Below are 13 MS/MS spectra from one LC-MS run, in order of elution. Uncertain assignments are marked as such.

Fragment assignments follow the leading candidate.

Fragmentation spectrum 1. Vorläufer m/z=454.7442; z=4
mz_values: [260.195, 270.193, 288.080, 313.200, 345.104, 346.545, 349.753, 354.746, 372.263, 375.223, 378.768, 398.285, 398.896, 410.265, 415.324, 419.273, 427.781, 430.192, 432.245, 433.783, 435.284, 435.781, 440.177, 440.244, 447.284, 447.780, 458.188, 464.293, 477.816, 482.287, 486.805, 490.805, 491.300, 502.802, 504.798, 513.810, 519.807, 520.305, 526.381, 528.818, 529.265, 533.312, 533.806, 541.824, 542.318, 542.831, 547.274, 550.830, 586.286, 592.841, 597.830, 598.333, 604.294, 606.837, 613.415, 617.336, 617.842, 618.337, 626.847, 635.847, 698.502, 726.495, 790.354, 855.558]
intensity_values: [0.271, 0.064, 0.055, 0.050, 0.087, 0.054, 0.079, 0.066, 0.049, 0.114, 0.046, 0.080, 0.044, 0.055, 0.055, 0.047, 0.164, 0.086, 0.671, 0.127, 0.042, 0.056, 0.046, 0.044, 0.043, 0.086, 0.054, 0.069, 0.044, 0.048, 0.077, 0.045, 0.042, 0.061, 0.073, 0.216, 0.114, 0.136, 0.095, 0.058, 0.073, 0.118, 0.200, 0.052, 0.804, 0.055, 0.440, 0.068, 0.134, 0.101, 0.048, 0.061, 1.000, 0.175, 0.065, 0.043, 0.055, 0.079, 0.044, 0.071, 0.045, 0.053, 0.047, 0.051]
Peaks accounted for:
260.195  y2
270.193  b2
288.080  internal DGD
345.104  internal GDGD
354.746  b6-H2O++
375.223  y3
398.285  b3
419.273  b7-NH3++
427.781  b7++
432.245  y4
447.284  b8-H2O++
447.780  b8-NH3++
504.798  b9-H2O++
513.810  b9++
526.381  b4
529.265  y5-H2O
533.312  b10-H2O++
533.806  b10-NH3++
542.318  b10++
547.274  y5
586.286  y6-H2O
597.830  b11-H2O++
598.333  b11-NH3++
604.294  y6
606.837  b11++
613.415  b5
698.502  a6
726.495  b6
790.354  y8
Call: RIKKSIQGDGEGDGDLK
Confidence: 99%
Runners-up: none
Formula: C75H130N24O28
Theoretical neutral mass: 1814.9486 Da
From protein: Beta-soluble NSF attachment protein (Napb, P28663)
Taxon: Mus musculus

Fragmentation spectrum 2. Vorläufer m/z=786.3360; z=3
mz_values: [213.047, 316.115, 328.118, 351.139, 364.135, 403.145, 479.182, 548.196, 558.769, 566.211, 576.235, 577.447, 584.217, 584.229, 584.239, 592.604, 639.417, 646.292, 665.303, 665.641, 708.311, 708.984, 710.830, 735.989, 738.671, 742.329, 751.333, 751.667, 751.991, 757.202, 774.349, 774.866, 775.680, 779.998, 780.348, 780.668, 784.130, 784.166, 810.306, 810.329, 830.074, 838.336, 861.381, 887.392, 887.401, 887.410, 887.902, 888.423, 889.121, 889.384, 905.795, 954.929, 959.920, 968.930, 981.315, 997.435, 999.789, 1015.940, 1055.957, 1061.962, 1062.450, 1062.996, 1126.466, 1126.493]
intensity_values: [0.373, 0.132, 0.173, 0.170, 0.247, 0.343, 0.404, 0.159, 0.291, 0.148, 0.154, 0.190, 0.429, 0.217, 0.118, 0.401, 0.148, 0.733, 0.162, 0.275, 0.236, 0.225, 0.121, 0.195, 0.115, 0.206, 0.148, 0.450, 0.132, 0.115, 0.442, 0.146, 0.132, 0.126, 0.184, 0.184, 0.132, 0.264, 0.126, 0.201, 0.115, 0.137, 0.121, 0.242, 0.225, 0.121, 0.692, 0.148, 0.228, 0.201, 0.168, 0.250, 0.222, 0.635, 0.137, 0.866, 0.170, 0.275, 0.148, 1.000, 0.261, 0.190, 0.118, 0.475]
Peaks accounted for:
316.115  internal GEE
364.135  y3
403.145  y4-H2O
566.211  y5-H2O
584.217  y5
774.349  b13++
780.348  parent-H2O+++
780.668  parent-NH3+++
810.306  y7
887.401  b15++
959.920  b16-H2O++
968.930  b16++
997.435  b17++
1061.962  b18++
1126.493  b19++
Call: SHHLAHYRASEEEPEYGEES
Confidence: 90%
Runners-up: none
Formula: C100H141N29O38
Theoretical neutral mass: 2355.9992 Da
From protein: Secretogranin-1 (Chgb, P16014)
Taxon: Mus musculus

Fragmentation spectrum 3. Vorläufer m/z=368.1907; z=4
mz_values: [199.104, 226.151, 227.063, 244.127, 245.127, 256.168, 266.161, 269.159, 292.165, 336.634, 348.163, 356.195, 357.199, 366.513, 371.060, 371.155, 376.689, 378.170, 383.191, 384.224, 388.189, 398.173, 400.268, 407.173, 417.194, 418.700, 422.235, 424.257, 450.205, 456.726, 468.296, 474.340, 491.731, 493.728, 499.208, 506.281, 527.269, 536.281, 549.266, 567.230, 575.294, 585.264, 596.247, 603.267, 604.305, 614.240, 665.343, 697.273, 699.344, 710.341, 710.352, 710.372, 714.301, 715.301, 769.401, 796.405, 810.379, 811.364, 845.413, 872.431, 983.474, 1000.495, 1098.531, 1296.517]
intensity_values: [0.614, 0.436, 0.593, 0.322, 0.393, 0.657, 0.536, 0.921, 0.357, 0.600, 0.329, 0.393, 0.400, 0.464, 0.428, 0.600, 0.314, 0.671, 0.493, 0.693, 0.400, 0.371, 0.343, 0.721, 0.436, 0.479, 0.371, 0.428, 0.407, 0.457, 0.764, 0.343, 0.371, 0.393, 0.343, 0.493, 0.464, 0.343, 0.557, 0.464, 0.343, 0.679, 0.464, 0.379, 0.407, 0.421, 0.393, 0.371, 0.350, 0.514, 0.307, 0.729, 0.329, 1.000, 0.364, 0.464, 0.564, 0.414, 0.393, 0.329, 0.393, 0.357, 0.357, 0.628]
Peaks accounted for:
245.127  b2
269.159  y2
356.195  y3
366.513  y10+++
491.731  y9-H2O++
493.728  b9++
549.266  y10++
604.305  y11-H2O++
710.352  y6-NH3
796.405  y7-H2O
Call: FPKPEGSQDKSLH
Confidence: 90%
Runners-up: none
Formula: C65H100N18O21
Theoretical neutral mass: 1468.7310 Da
From protein: Secretogranin-3 (Scg3, P47867)
Taxon: Mus musculus

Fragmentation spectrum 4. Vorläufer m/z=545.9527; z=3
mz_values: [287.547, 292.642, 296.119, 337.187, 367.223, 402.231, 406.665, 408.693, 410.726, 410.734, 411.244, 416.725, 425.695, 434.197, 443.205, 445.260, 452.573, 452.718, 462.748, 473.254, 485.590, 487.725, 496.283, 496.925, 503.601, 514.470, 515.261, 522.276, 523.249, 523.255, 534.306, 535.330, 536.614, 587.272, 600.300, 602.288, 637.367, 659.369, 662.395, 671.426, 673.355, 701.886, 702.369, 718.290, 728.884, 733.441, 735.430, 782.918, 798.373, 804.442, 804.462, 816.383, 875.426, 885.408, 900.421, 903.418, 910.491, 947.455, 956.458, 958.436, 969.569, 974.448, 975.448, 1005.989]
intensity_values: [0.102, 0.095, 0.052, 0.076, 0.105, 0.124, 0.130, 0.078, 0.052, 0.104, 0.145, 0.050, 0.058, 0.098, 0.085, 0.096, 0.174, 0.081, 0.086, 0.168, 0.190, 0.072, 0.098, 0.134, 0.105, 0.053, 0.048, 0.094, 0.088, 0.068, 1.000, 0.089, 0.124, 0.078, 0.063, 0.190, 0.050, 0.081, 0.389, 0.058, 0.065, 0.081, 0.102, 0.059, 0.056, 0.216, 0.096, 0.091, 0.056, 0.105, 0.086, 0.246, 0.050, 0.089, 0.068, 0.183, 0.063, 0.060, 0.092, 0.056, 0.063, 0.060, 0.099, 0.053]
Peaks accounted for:
292.642  b6-H2O++
367.223  y6++
402.231  y7-NH3++
408.693  b8++
410.734  y7++
443.205  b9-H2O++
487.725  b10++
515.261  b5
522.276  y14+++
534.306  y4
600.300  b12++
602.288  b6
662.395  y5
733.441  y6
782.918  y14++
798.373  b8-H2O
816.383  b8
885.408  b9-H2O
903.418  b9
956.458  b10-H2O
974.448  b10
Call: AGTRESVDSAKPRVY
Confidence: 99%
Runners-up: none
Formula: C69H114N22O24
Theoretical neutral mass: 1634.8376 Da
From protein: Vasopressin-neurophysin 2-copeptin (Avp, P35455)
Taxon: Mus musculus

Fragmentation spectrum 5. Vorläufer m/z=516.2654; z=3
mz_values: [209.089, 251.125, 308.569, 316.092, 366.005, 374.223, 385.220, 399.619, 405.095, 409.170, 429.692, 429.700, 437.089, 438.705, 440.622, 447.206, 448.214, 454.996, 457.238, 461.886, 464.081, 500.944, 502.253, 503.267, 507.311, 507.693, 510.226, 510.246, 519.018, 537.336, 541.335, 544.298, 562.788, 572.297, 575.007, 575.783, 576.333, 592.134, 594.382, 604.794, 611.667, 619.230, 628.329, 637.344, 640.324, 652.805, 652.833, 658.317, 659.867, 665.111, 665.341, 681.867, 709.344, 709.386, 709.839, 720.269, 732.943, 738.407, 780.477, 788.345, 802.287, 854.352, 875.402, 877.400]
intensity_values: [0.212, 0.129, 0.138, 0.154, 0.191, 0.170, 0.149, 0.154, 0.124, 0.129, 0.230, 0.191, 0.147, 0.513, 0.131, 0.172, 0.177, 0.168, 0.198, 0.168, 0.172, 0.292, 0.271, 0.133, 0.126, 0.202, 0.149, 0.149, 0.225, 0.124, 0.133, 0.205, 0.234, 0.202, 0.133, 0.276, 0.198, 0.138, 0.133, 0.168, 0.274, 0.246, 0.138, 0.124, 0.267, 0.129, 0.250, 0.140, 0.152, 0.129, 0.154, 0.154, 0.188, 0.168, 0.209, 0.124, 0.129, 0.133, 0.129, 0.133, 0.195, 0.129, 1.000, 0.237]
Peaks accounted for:
251.125  y3++
385.220  b7++
429.692  y6-NH3++
502.253  y7++
544.298  b5
575.783  y8++
652.833  y10++
709.839  y11++
875.402  y6
Call: KNGPFKPNYYRY
Confidence: 99%
Runners-up: none
Formula: C74H103N19O18
Theoretical neutral mass: 1545.7728 Da

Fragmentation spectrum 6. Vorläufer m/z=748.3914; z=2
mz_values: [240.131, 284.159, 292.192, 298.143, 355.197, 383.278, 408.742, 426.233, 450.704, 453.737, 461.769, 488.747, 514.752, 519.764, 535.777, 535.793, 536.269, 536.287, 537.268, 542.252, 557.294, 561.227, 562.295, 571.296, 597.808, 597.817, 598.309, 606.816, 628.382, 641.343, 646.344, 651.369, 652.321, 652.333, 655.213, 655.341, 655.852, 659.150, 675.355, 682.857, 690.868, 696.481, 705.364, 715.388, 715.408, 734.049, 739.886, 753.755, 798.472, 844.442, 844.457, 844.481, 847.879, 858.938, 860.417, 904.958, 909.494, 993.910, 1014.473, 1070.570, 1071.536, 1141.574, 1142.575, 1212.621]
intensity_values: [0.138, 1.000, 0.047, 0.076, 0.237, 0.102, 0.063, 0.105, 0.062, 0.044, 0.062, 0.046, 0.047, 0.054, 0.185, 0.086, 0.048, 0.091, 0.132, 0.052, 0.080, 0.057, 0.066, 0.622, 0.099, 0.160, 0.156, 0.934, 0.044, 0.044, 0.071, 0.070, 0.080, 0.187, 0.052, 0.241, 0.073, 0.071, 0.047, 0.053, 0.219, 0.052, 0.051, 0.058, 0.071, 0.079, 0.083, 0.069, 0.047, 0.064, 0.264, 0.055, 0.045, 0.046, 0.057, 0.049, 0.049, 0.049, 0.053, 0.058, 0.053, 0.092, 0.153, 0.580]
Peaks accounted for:
284.159  y3
355.197  y4
383.278  b3
426.233  y5
535.777  b10++
537.268  y6-H2O
562.295  b11-H2O++
571.296  b11++
597.808  b12-H2O++
598.309  b12-NH3++
606.816  b12++
628.382  b6
646.344  b13-H2O++
652.333  y7
655.341  b13++
690.868  b14++
715.408  b7
739.886  parent-NH3++
844.457  b8
1141.574  b11
1212.621  b12
Call: RILTGSSEPEAAPAP
Confidence: 99%
Runners-up: none
Formula: C64H106N18O23
Theoretical neutral mass: 1494.7678 Da
From protein: ProSAAS (Pcsk1n, Q9QXV0)
Taxon: Mus musculus

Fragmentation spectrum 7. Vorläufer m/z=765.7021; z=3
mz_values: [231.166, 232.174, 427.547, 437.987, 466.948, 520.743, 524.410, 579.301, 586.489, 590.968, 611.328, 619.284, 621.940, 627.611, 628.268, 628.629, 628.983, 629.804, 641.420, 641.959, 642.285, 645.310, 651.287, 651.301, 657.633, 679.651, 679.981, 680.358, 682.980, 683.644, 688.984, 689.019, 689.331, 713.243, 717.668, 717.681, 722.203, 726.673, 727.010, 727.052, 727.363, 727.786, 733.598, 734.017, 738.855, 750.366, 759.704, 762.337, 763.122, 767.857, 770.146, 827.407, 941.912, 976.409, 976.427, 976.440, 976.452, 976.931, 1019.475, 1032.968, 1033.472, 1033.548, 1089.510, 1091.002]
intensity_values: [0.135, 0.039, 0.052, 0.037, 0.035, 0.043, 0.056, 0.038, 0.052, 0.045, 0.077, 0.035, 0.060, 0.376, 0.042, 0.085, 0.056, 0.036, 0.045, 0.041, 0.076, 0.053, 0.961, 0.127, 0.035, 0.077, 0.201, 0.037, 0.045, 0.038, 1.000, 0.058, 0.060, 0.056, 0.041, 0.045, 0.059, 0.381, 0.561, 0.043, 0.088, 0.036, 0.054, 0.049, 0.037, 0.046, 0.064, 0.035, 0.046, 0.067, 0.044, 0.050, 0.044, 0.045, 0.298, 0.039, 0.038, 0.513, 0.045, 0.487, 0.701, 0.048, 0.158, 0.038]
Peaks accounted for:
520.743  b10-NH3++
727.363  y21+++
759.704  parent-H2O+++
762.337  b14++
976.427  b19++
976.931  b19++ isotope
1032.968  b20++
1033.472  b20++ isotope
1089.510  b21++
Call: DLGRSDAREGAEHEEGGNAILV
Confidence: 60%
Runners-up: none of these (40%)

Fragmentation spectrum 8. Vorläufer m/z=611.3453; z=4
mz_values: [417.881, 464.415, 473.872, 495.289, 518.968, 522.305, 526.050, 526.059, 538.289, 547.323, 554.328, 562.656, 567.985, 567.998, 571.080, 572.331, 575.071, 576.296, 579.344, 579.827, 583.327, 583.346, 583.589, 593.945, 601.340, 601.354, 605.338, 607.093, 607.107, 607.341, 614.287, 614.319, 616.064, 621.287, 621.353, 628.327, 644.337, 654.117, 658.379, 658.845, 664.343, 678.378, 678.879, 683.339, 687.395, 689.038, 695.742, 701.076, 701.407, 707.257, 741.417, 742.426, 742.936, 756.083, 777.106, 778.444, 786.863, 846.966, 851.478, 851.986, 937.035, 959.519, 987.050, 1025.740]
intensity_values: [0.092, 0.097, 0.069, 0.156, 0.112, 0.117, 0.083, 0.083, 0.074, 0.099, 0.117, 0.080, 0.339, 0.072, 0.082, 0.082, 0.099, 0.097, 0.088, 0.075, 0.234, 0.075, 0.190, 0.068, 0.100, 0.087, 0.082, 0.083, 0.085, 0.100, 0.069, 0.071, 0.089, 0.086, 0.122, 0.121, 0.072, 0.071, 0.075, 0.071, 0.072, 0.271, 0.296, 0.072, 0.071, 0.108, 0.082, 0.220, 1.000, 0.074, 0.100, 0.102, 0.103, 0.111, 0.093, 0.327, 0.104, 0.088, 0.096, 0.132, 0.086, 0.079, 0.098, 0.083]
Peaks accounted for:
495.289  y12+++
518.968  y13+++
554.328  y19++++
567.985  y14+++
601.340  b11++
607.093  parent-NH3++++
607.341  parent-NH3++++ isotope
621.353  y10++
628.327  b6
658.379  y17+++
678.378  y11++
678.879  y11++ isotope
701.076  y18+++
741.417  b7
742.426  y12++
777.106  y20+++
851.478  y14++
851.986  y14++ isotope
959.519  b9
987.050  y17++
Call: [+42.0106]-ADIKTGIFAKNVQKRLNRAQE
Confidence: 90%
Runners-up: none
Formula: C106H180N34O32
Theoretical neutral mass: 2441.3503 Da
From protein: Amphiphysin (Amph, Q7TQF7)
Taxon: Mus musculus

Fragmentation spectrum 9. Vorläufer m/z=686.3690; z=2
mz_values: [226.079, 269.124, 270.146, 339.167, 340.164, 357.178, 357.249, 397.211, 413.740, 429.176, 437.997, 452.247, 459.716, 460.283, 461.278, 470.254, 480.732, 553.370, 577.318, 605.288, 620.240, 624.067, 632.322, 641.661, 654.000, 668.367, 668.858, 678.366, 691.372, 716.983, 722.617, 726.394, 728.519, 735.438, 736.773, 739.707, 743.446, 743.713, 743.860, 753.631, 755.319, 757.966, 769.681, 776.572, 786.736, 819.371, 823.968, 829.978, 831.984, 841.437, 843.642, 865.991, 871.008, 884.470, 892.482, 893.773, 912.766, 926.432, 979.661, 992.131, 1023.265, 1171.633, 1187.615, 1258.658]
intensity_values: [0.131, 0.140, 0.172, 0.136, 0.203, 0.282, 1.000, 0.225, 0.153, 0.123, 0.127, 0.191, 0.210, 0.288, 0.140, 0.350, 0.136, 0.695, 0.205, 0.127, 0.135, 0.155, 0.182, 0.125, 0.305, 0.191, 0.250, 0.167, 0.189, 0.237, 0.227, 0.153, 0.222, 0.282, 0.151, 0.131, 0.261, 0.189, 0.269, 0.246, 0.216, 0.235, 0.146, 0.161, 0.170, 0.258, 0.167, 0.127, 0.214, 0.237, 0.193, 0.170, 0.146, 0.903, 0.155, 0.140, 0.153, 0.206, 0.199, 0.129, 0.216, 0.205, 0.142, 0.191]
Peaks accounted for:
270.146  b3-H2O
357.178  b4-H2O
357.249  y3
553.370  y5
819.371  b8
884.470  y8
1258.658  y12
Call: ISSSISEDPVPIK
Confidence: 90%
Runners-up: none
Formula: C60H102N14O22
Theoretical neutral mass: 1370.7293 Da
From protein: VIP peptides (Vip, P32648)
Taxon: Mus musculus

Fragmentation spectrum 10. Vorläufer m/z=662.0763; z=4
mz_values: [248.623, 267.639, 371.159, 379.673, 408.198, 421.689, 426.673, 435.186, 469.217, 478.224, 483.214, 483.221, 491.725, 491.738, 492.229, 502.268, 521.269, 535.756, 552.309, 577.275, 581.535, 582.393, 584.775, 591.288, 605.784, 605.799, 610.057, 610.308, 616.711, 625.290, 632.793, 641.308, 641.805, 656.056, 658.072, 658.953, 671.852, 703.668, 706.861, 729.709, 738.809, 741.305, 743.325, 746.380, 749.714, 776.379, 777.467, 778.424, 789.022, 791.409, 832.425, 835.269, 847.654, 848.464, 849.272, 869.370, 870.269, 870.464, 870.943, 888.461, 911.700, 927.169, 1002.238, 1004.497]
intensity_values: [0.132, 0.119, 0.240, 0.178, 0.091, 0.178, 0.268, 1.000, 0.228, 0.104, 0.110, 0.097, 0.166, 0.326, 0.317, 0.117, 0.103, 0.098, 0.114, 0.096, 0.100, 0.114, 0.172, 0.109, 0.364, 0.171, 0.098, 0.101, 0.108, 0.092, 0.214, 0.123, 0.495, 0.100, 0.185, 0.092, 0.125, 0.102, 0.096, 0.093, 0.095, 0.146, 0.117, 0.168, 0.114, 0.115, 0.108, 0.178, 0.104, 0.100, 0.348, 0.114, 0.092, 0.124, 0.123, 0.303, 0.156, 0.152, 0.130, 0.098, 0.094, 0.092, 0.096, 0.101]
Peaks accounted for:
371.159  b6++
426.673  b7-NH3++
435.186  b7++
478.224  b4-H2O
483.214  b8-NH3++
491.725  b8++
605.784  b10++
632.793  b11-NH3++
641.308  b11++
741.305  b6
832.425  y13++
869.370  b7
Call: SHRDMNQILDAYENKKPFYLY
Confidence: 90%
Runners-up: none
Formula: C120H177N31O35S
Theoretical neutral mass: 2644.2744 Da
From protein: Tryptophan--tRNA ligase, cytoplasmic (Wars1, P32921)
Taxon: Mus musculus

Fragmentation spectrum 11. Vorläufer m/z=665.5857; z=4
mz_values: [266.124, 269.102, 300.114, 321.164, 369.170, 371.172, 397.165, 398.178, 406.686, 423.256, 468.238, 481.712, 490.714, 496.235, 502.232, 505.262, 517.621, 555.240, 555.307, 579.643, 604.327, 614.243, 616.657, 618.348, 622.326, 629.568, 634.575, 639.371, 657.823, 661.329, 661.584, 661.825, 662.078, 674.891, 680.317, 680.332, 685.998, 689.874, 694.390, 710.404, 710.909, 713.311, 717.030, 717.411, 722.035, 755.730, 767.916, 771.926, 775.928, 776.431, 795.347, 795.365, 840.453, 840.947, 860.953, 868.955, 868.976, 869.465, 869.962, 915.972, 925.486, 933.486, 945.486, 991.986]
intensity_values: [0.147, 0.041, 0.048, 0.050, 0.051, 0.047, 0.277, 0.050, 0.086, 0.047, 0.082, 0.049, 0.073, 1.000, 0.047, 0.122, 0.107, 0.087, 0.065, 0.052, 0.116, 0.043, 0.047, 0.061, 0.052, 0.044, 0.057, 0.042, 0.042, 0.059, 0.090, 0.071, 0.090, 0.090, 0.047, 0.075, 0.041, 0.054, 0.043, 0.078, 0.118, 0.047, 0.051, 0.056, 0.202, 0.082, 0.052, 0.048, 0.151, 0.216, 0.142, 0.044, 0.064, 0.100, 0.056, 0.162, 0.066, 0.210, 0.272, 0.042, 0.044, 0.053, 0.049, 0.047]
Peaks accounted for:
266.124  b3
369.170  a4
397.165  b4
398.178  b8++
423.256  y7++
468.238  a5
481.712  b10-H2O++
490.714  b10++
496.235  b5
505.262  y4
517.621  y13+++
555.240  b11++
579.643  y15+++
604.327  y5
614.243  internal PSDQGE
618.348  y10++
622.326  y16+++
661.329  parent-NH3++++
661.584  parent-NH3++++ isotope
674.891  y11++
680.317  b7
685.998  b19+++
710.404  y12++
710.909  y12++ isotope
717.411  y6
722.035  y19+++
775.928  y13++
776.431  y13++ isotope
795.347  b8
840.453  y14++
840.947  y14++ isotope
868.955  y15++
Call: AGHMVPSDQGEMALKMMKLVTKQE
Confidence: 99%
Runners-up: none
Formula: C112H191N31O35S4
Theoretical neutral mass: 2658.3002 Da
From protein: Retinoid-inducible serine carboxypeptidase (Scpep1, Q920A5)
Taxon: Mus musculus

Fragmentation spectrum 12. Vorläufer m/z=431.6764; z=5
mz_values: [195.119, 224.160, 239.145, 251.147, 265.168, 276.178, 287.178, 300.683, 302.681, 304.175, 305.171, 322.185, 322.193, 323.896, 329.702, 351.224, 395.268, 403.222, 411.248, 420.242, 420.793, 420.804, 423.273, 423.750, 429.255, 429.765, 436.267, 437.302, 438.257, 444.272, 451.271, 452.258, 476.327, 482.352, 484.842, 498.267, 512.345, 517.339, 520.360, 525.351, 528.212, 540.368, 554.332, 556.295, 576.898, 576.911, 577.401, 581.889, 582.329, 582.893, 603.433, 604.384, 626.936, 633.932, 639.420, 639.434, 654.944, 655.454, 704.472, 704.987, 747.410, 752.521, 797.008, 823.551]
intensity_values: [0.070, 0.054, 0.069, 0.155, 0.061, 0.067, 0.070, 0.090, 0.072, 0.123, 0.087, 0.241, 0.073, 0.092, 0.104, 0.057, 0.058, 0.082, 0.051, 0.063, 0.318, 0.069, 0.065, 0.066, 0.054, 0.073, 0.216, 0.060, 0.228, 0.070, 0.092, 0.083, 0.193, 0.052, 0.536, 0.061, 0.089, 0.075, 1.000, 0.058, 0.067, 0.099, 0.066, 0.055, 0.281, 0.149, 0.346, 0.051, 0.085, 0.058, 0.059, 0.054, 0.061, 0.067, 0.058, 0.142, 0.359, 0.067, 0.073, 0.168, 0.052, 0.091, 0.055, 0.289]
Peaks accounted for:
251.147  b2
265.168  b5-H2O++
300.683  b6-H2O++
304.175  b3-H2O
322.185  b3
420.793  y7++
423.750  b8++
452.258  b9++
476.327  y8-NH3++
484.842  y8++
520.360  y9++
540.368  y4-NH3
576.898  y10++
577.401  y10++ isotope
639.434  y5-NH3
654.944  y12++
704.472  y13++
747.410  b7
752.521  y6-NH3
823.551  y7-NH3
Call: HLAPKAEVGVIAKALVRLLR
Confidence: 90%
Runners-up: none
Formula: C99H176N30O23
Theoretical neutral mass: 2153.3525 Da
From protein: AP-3 complex subunit beta-2 (Ap3b2, Q9JME5)
Taxon: Mus musculus

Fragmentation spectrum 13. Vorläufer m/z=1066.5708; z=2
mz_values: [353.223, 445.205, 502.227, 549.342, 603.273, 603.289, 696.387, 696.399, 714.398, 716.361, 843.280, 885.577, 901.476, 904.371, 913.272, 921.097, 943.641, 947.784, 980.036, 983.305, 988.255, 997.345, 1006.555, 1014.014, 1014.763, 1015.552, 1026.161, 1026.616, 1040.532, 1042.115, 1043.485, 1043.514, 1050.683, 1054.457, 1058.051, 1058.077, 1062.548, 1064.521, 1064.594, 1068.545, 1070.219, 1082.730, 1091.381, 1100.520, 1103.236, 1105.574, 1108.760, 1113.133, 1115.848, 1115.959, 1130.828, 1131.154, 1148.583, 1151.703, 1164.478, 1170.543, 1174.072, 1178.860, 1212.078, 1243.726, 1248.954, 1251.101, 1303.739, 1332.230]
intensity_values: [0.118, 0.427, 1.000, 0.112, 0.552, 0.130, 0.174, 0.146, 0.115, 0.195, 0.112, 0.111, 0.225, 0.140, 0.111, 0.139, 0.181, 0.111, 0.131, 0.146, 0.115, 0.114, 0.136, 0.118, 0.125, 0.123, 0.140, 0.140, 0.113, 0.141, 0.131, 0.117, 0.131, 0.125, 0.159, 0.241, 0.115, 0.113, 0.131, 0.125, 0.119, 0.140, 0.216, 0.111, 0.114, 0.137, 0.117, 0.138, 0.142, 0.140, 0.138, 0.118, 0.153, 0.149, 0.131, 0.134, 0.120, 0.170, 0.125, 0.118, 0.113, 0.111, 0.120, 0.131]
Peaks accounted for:
445.205  y4
502.227  y5
603.273  y6
714.398  b7
716.361  y7
901.476  y9
1058.051  parent-NH3++
Call: LATLESVFQELGKLTGPSNQ
Confidence: 90%
Runners-up: none
Formula: C94H154N24O32
Theoretical neutral mass: 2131.1161 Da
From protein: Secretogranin-2 (Scg2, Q03517)
Taxon: Mus musculus

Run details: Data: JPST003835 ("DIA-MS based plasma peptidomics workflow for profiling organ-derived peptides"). The sample originates from Mus musculus. Experimental condition: material: hippocampus; extract: endogenous peptide extract. These peptides were analyzed without prior protease digestion. The instrument was timsTOF HT.